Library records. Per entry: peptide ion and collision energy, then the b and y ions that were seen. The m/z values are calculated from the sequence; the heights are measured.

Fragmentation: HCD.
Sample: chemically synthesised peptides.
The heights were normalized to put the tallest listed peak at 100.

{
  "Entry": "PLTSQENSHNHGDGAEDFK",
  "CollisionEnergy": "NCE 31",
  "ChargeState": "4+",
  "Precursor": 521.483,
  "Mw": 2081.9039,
  "msms": [[147.11, 18, "y1"], [211.14, 30, "b2"], [294.18, 100, "y2"], [312.19, 9, "b3"], [399.22, 4, "b4"], [409.21, 7, "y3"], [409.51, 1, "y11^3+"], [415.86, 5, "b11^3+"], [434.87, 3, "b12^3+"], [438.52, 3, "y12^3+"], [473.21, 7, "b13^3+"], [476.54, 3, "y13^3+"], [488.21, 2, "y9^2+"], [492.22, 9, "b14^3+"], [497.73, 1, "b9^2+"], [515.89, 5, "b15^3+"], [527.28, 6, "b5"], [538.25, 7, "y4"], [545.23, 4, "y10^2+"], [554.75, 2, "b10^2+"], [558.91, 5, "b16^3+"], [562.24, 4, "y15^3+"], [591.25, 23, "y16^3+"], [597.25, 29, "b17^3+"], [609.29, 5, "y5"], [613.76, 9, "y11^2+"], [623.28, 3, "b11^2+"], [624.93, 29, "y17^3+"], [656.33, 4, "b6"], [657.28, 18, "y12^2+"], [662.62, 8, "y18^3+"], [666.31, 15, "y6"], [709.31, 2, "b13^2+"], [714.30, 15, "y13^2+"], [737.82, 5, "b14^2+"], [773.34, 4, "b15^2+"], [778.82, 13, "y14^2+"], [837.86, 2, "b16^2+"], [838.36, 12, "y8"], [842.85, 6, "y15^2+"], [886.37, 13, "y16^2+"], [895.37, 5, "b17^2+"], [936.89, 4, "y17^2+"], [975.42, 3, "y9"]]
}

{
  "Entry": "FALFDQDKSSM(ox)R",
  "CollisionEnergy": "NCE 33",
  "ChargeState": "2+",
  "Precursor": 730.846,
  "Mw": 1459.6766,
  "msms": [[175.12, 10, "y1"], [219.11, 100, "b2"], [322.15, 2, "y2"], [332.20, 41, "b3"], [370.17, 1, "y6^2+"], [409.19, 6, "y3"], [434.20, 5, "y7^2+"], [479.27, 2, "b4"], [491.72, 13, "y8^2+"], [496.22, 17, "y4"], [565.25, 34, "y9^2+"], [594.29, 4, "b5"], [621.79, 34, "y10^2+"], [624.31, 21, "y5"], [657.31, 15, "y11^2+"], [739.34, 14, "y6"], [837.38, 3, "b7"], [867.40, 19, "y7"], [982.43, 29, "y8"], [1052.50, 2, "b9"], [1129.49, 21, "y9"], [1242.58, 6, "y10"], [1313.62, 1, "y11"]]
}

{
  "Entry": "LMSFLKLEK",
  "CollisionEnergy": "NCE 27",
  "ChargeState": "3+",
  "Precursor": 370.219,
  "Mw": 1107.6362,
  "msms": [[147.11, 29, "y1"], [245.13, 8, "b2"], [276.16, 13, "y2"], [315.71, 5, "y5^2+"], [332.16, 2, "b3"], [389.24, 69, "y3"], [389.25, 69, "y6^2+"], [432.76, 100, "y7^2+"], [479.23, 4, "b4"], [498.28, 66, "y8^2+"], [517.33, 46, "y4"], [630.42, 78, "y5"], [720.41, 6, "b6"], [777.49, 44, "y6"], [864.52, 67, "y7"]]
}

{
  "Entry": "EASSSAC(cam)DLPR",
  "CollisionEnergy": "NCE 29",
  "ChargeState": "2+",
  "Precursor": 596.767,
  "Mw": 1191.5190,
  "msms": [[175.12, 12, "y1"], [201.09, 29, "b2"], [272.17, 74, "y2"], [288.12, 8, "b3"], [330.66, 11, "y5^2+"], [366.18, 6, "y6^2+"], [375.15, 1, "b4"], [385.26, 35, "y3"], [409.69, 8, "y7^2+"], [453.21, 9, "y8^2+"], [462.18, 1, "b5"], [496.73, 7, "y9^2+"], [500.28, 40, "y4"], [532.25, 5, "y10^2+"], [660.31, 96, "y5"], [731.35, 94, "y6"], [808.28, 1, "b8"], [818.38, 100, "y7"], [905.41, 63, "y8"], [992.45, 86, "y9"], [1063.48, 3, "y10"]]
}